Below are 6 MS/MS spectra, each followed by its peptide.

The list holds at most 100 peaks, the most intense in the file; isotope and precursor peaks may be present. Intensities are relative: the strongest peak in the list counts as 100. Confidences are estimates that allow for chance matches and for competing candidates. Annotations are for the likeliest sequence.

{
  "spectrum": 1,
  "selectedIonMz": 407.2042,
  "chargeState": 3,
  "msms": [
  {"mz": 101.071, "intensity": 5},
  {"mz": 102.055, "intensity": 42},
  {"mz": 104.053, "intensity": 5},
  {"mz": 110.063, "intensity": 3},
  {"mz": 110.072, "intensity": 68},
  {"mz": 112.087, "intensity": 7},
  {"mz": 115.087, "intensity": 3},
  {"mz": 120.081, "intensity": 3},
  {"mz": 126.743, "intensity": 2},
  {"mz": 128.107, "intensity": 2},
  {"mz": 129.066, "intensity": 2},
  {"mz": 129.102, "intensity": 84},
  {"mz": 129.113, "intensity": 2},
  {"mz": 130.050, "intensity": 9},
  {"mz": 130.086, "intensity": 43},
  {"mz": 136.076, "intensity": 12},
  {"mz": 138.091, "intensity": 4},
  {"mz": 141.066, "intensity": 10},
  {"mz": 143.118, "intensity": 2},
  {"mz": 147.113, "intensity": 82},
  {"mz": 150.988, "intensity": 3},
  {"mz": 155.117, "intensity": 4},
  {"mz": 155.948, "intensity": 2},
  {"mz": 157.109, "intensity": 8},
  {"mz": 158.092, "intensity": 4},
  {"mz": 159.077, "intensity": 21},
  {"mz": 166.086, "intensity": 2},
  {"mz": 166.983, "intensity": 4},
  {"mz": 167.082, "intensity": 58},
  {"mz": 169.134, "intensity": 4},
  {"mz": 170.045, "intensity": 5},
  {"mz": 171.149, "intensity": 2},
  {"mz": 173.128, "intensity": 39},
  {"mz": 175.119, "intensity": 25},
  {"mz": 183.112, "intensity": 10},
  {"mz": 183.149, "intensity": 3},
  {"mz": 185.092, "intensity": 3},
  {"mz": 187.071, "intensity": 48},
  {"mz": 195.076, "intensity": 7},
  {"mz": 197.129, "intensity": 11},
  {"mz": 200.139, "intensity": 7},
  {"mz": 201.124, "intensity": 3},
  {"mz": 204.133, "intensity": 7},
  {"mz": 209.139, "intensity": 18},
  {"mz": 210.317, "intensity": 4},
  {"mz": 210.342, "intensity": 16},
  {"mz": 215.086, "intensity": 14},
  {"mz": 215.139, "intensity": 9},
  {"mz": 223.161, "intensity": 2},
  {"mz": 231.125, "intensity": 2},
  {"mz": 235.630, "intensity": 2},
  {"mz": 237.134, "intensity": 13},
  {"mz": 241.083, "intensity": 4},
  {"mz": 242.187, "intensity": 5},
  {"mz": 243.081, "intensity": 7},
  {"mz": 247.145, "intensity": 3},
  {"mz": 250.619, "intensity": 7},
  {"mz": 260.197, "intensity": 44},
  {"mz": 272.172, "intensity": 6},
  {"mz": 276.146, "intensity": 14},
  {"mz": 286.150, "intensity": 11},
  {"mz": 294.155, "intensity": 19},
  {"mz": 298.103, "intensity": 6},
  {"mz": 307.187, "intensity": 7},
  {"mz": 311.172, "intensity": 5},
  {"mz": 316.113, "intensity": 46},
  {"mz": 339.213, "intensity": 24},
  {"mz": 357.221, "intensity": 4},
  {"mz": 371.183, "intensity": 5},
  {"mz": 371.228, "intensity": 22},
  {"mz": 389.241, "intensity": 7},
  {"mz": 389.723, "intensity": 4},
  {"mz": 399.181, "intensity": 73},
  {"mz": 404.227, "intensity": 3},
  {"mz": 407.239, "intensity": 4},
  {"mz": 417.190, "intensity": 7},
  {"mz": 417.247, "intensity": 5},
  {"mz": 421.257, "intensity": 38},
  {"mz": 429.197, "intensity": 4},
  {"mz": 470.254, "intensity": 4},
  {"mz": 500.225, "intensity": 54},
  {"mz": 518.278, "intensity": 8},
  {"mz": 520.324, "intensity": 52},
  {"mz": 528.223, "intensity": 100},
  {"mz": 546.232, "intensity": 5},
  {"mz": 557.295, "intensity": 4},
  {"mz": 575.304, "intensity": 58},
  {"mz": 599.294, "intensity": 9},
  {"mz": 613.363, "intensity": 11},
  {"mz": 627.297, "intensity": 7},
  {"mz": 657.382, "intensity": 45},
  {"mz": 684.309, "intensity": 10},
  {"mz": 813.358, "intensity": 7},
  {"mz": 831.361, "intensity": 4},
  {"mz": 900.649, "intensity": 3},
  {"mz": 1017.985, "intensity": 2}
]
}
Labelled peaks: 102.06 [a1], 104.05 [immonium M], 112.09 [immonium R-NH3], 129.10 [y1-H2O], 129.11 [immonium R], 130.09 [y1-NH3], 147.11 [y1], 242.19 [y2-H2O], 243.08 [b2-H2O], 260.20 [y2], 298.10 [internal-GEE-H2O], 316.11 [internal-GEE], 371.23 [y3-H2O], 389.24 [y3], 399.18 [b3-H2O], 417.19 [b3], 429.20 [internal-GEEI], 518.28 [y4], 528.22 [b4-H2O], 546.23 [b4], 557.30 [y5-H2O], 575.30 [y5], 627.30 [b5-H2O], 684.31 [b6-H2O], 813.36 [b7-H2O], 831.36 [b7]
Candidate peptides:
1. EMREVGEEIK | 0.99
Modifications: none | Residues the ladder does not order: E1-R3

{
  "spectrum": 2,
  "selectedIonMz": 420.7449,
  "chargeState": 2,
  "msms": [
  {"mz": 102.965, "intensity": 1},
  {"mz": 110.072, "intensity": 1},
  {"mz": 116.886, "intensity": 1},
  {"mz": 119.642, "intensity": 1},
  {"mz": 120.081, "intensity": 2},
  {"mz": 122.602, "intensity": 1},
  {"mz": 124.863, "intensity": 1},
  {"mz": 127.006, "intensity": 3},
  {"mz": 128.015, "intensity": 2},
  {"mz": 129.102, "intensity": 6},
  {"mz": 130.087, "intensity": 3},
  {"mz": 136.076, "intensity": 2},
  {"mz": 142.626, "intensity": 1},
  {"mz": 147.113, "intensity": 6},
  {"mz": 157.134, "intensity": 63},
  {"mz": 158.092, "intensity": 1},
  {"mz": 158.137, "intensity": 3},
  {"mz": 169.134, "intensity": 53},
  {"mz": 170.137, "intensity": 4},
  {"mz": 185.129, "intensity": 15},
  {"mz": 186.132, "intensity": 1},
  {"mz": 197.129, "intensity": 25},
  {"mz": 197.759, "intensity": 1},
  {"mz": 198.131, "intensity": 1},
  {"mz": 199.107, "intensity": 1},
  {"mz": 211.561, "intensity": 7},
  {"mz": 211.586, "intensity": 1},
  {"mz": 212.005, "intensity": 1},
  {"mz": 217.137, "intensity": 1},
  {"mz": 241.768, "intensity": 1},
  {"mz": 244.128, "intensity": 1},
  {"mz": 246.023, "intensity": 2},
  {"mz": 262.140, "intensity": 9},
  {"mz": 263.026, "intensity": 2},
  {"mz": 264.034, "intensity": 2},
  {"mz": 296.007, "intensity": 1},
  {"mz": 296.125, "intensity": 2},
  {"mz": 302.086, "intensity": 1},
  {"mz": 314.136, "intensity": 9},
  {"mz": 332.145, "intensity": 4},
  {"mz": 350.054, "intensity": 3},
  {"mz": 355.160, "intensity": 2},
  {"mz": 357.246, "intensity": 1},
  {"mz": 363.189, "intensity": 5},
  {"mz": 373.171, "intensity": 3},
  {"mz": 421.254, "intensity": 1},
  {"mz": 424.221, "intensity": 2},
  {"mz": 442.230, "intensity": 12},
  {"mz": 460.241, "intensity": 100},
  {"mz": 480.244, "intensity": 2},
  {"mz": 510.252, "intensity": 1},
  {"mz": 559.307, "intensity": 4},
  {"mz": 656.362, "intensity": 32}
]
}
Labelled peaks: 129.10 [y1-H2O], 130.09 [y1-NH3], 147.11 [y1], 157.13 [a2], 158.14 [a2+i], 169.13 [internal-PV-CO], 170.14 [internal-PV-CO+i], 185.13 [b2], 186.13 [b2+i], 197.13 [internal-PV], 198.13 [internal-PV+i], 199.11 [internal-PT], 244.13 [y2-H2O], 262.14 [y2], 296.13 [internal-PTD-H2O], 314.14 [internal-PTD], 363.19 [y3], 442.23 [y4-H2O], 460.24 [y4], 510.25 [internal-PVPTD], 559.31 [y5], 656.36 [y6]
Candidate peptides:
1. ALPVPTDK | 0.99
Modifications: none | Residues the ladder does not order: A1-L2

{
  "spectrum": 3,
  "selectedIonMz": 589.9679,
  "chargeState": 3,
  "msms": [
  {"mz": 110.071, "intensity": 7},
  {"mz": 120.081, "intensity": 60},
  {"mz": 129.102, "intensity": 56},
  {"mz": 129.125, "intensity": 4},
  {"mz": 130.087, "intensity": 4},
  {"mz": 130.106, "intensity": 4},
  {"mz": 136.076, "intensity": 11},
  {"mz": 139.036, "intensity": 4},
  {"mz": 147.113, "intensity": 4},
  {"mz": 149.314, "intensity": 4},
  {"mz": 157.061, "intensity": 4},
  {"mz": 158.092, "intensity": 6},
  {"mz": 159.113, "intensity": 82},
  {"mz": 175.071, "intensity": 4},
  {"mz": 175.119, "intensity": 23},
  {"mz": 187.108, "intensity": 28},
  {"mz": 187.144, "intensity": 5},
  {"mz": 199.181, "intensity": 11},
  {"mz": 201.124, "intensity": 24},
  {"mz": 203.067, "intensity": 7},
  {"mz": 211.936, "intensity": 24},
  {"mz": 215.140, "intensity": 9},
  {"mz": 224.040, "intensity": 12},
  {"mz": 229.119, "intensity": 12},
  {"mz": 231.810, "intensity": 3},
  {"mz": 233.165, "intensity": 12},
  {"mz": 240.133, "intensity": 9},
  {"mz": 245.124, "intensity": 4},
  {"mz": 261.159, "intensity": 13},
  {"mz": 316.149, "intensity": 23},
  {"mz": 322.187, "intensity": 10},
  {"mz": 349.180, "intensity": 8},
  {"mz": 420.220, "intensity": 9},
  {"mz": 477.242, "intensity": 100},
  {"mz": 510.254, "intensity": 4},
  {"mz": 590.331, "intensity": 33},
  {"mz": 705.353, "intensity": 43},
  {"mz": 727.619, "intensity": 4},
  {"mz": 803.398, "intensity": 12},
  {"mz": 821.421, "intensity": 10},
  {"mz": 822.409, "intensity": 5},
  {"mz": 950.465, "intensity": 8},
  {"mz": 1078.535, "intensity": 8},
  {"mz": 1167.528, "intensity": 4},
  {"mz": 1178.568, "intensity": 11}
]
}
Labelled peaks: 120.08 [immonium F], 157.06 [internal-SS-H2O], 158.09 [y1-NH3], 159.11 [a2], 175.07 [internal-SS], 175.12 [y1], 187.11 [b2], 201.12 [internal-VE-CO], 229.12 [internal-VE], 233.17 [internal-FI-CO], 245.12 [y2-NH3], 261.16 [internal-FI], 316.15 [b3], 349.18 [y3], 420.22 [y4], 477.24 [y5], 705.35 [y7], 803.40 [b7], 950.47 [b8], 1078.54 [y10-H2O], 1178.57 [b10]
Candidate peptides:
1. SVEIKDMFIDIGASSR | 0.99
Modifications: none | Residues the ladder does not order: S1-V2, I4-M7

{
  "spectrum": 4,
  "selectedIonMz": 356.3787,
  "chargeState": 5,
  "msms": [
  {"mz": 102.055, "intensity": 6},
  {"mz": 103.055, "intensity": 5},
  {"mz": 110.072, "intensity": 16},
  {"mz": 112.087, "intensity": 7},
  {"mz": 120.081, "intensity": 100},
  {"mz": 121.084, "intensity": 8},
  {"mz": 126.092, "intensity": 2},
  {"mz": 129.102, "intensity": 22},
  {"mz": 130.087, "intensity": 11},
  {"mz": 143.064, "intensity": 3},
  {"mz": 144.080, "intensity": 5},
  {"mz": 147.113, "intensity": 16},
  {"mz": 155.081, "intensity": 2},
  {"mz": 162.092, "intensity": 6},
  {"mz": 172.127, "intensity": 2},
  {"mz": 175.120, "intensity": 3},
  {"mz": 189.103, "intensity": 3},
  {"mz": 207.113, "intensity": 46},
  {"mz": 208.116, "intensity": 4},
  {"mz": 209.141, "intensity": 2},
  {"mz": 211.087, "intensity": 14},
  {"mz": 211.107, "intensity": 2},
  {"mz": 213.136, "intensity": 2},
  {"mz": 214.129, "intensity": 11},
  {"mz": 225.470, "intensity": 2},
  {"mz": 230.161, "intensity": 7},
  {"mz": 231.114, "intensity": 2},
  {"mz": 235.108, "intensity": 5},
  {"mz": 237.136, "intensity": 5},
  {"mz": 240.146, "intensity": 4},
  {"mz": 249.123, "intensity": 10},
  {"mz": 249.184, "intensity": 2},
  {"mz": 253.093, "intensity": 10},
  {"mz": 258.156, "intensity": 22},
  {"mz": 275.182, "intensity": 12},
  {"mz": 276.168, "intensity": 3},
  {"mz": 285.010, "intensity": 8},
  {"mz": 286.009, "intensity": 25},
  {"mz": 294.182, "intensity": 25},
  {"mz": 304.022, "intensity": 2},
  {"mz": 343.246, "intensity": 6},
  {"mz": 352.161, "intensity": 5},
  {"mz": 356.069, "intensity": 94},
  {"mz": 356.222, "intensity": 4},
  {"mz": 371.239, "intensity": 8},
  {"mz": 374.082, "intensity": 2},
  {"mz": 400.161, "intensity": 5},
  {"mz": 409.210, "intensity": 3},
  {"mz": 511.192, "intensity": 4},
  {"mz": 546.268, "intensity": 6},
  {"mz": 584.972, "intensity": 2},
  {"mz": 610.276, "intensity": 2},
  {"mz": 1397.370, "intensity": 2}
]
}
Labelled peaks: 102.06 [immonium E], 110.07 [immonium H], 112.09 [immonium R-NH3], 120.08 [immonium F], 121.08 [immonium F+i], 129.10 [y1-H2O], 130.09 [y1-NH3], 147.11 [y1], 207.11 [internal-SF-CO], 208.12 [internal-SF-CO+i], 209.14 [internal-HV-CO], 230.16 [a2], 235.11 [internal-SF], 237.14 [internal-HV], 240.15 [b2-H2O], 253.09 [internal-DH], 258.16 [b2], 294.18 [y2], 343.25 [a3], 352.16 [internal-DHV], 371.24 [b3], 400.16 [internal-FDH], 409.21 [y3], 546.27 [y4]
Candidate peptides:
1. RTISFEFDHVHDFK | 0.90
Modifications: none | Residues the ladder does not order: R1-T2, S4-V10

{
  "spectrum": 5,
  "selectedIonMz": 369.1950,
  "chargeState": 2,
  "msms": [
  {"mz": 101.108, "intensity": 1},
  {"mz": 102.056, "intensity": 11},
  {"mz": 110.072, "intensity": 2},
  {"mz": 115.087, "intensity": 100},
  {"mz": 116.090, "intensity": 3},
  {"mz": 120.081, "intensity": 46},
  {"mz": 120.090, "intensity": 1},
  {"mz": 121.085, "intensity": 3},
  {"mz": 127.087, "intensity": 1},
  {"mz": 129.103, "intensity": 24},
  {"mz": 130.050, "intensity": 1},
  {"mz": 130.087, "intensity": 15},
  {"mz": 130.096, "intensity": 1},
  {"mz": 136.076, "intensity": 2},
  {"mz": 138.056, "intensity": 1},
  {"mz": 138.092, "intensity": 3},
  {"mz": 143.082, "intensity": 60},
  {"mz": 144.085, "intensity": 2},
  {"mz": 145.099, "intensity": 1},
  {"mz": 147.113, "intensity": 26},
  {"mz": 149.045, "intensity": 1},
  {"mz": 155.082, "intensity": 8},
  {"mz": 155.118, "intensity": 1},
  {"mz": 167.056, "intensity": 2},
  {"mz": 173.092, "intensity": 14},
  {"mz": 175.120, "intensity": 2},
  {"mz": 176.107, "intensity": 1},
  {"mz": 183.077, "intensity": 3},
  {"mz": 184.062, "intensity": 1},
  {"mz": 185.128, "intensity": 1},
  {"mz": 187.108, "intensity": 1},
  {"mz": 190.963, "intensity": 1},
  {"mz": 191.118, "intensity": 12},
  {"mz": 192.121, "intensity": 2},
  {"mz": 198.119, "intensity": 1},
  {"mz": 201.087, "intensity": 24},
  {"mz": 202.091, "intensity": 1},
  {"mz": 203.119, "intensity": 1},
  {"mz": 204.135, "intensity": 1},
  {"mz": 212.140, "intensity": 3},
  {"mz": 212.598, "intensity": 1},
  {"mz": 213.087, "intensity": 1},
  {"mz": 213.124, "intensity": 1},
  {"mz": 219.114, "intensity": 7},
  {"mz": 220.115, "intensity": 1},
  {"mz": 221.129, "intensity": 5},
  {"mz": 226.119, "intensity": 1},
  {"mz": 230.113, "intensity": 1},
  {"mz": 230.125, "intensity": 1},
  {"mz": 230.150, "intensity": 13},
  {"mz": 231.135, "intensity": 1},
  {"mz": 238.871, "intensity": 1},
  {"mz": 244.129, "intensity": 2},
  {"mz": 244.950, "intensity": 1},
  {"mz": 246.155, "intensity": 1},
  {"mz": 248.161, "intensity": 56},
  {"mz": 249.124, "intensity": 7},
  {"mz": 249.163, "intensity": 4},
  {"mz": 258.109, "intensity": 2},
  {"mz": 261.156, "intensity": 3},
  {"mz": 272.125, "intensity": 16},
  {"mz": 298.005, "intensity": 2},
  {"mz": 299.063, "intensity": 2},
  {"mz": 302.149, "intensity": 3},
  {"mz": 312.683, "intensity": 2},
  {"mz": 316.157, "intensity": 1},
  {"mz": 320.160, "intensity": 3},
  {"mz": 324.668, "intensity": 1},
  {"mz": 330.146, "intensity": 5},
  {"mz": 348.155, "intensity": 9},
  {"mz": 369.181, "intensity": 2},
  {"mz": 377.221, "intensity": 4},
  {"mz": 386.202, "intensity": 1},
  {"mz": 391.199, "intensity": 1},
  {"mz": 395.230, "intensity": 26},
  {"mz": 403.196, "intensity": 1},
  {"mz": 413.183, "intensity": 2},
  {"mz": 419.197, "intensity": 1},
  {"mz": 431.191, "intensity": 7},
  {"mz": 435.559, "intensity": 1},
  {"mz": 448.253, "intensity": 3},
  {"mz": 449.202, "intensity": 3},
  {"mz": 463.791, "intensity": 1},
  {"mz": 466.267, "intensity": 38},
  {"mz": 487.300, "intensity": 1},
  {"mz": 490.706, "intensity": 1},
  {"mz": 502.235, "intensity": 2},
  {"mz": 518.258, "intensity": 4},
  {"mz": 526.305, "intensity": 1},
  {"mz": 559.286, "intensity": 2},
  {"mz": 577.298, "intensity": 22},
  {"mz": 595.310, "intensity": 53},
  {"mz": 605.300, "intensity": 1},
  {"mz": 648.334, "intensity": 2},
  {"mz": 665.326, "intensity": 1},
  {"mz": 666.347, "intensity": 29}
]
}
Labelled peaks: 101.11 [immonium K], 102.06 [immonium E], 115.09 [a2], 116.09 [a2+i], 120.08 [immonium F], 121.09 [immonium F+i], 129.10 [y1-H2O], 130.09 [y1-NH3], 143.08 [b2], 144.09 [b2+i], 147.11 [y1], 173.09 [internal-AE-CO], 183.08 [internal-AE-H2O], 191.12 [internal-AF-CO], 192.12 [internal-AF-CO+i], 201.09 [internal-AE], 202.09 [internal-AE+i], 219.11 [internal-AF], 220.12 [internal-AF+i], 221.13 [internal-FT-CO], 230.15 [y2-H2O], 231.14 [y2-NH3], 244.13 [a3], 248.16 [y2], 249.12 [internal-FT], 249.16 [y2+i], 272.13 [b3], 302.15 [internal-AFT-H2O], 320.16 [internal-AFT], 324.67 [y6-H2O²⁺], 330.15 [internal-EAF-H2O], 348.16 [internal-EAF], 377.22 [y3-H2O], 395.23 [y3], 448.25 [y4-H2O], 449.20 [internal-EAFT], 466.27 [y4], 577.30 [y5-H2O], 595.31 [y5], 648.33 [y6-H2O], 666.35 [y6]
Candidate peptides:
1. AAEAFTK | 0.99
Modifications: none | Residues the ladder does not order: none

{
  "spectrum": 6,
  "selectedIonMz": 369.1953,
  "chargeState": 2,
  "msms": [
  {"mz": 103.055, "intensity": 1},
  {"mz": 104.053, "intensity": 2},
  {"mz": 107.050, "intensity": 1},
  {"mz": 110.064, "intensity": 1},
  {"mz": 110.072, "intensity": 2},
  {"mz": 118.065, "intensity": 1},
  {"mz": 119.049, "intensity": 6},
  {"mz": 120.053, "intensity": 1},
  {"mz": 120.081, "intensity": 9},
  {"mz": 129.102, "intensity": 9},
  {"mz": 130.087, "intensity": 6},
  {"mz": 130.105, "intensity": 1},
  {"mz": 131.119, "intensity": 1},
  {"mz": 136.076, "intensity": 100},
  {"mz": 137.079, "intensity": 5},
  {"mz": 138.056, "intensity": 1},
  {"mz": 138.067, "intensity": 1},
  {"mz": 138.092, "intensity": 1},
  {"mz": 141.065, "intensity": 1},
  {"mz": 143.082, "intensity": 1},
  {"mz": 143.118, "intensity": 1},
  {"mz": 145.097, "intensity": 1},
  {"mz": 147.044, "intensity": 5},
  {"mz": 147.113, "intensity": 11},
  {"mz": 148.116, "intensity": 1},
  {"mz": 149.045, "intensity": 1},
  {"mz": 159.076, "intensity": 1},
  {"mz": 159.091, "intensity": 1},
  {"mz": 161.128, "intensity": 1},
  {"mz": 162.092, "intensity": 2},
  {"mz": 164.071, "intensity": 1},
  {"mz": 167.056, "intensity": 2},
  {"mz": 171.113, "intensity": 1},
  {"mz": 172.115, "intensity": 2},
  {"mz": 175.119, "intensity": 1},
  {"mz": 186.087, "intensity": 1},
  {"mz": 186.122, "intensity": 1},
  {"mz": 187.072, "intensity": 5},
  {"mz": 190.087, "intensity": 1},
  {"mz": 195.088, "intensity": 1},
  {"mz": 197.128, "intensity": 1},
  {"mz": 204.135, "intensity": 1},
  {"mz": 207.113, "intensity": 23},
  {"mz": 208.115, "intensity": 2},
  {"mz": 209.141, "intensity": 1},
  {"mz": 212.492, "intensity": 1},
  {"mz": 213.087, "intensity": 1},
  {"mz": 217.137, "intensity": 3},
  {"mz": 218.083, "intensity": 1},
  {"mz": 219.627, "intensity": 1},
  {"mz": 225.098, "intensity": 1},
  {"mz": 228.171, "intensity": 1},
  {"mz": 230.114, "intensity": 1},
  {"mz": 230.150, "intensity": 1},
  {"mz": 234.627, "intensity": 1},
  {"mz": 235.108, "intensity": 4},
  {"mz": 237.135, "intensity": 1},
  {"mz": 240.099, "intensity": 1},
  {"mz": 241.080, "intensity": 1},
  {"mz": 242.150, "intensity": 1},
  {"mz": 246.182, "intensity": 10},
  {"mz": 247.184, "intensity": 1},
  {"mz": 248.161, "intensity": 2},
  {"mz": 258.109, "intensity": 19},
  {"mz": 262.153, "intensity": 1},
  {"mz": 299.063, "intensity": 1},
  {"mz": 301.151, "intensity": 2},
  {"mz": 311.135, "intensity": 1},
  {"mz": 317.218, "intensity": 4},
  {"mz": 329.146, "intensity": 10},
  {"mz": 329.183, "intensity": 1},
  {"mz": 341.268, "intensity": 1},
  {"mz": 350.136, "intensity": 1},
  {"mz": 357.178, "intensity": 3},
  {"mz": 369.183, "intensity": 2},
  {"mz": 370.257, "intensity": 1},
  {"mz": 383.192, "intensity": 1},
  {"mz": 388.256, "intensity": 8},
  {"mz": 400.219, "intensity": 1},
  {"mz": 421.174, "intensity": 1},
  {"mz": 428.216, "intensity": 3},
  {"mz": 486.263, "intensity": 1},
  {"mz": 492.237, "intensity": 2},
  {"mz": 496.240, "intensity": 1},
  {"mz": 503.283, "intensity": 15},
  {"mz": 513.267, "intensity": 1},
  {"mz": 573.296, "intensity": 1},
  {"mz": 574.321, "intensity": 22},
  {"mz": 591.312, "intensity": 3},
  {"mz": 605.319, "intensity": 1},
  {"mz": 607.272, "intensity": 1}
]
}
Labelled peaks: 129.10 [y1-H2O], 130.09 [y1-NH3], 130.11 [y1-H2O+i], 136.08 [immonium Y], 137.08 [immonium Y+i], 143.08 [internal-AA], 143.12 [internal-AV-CO], 147.11 [y1], 148.12 [y1+i], 159.08 [internal-AD-CO], 171.11 [internal-AV], 187.07 [internal-AD], 207.11 [a2], 208.12 [a2+i], 228.17 [y2-H2O], 235.11 [b2], 242.15 [internal-AAV], 246.18 [y2], 247.18 [y2+i], 258.11 [internal-ADA], 317.22 [y3], 329.15 [internal-ADAA], 350.14 [b3], 357.18 [internal-DAAV], 388.26 [y4], 421.17 [b4], 503.28 [y5], 574.32 [y6]
Candidate peptides:
1. YADAAVK | 0.99
Modifications: none | Residues the ladder does not order: none

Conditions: Organism(s): Bacillus subtilis subsp. subtilis str. 168. The protease used was trypsin. The experiment used Q Exactive as its mass spectrometer.